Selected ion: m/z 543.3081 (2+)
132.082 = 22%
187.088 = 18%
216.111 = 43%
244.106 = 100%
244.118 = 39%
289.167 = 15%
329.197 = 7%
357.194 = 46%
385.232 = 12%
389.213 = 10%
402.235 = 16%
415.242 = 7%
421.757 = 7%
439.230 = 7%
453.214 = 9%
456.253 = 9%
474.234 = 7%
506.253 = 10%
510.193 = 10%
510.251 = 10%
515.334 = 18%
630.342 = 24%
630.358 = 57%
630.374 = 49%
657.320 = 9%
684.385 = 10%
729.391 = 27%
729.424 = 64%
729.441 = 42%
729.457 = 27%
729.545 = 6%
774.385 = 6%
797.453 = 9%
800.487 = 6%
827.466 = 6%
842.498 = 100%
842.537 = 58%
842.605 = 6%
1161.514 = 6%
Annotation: {"216.111": "a2", "244.106": "b2", "289.167": "y2", "329.197": "a3", "357.194": "b3", "421.757": "y7^2", "456.253": "b4", "515.334": "y4", "630.358": "y5", "684.385": "b6", "729.424": "y6", "797.453": "b7", "842.498": "y7"}
Putative IDs:
1) GWLVDLINR	0.99
Mods: none | Calculated mass: 1084.6029 Da | Cleavages seen: 6 of 8 | Neutral mass: 1084.602 Da | Order not fixed by the main ion series: G1-W2, N8-R9

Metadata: Conditions of this sample: organism: Vespa mandarinia; material: venom sac (female wasp); extract: acetone-precipitated protein, SDS-PAGE in-gel tryptic digest. The protease here was trypsin. Instrument of acquisition: TripleTOF 5600+.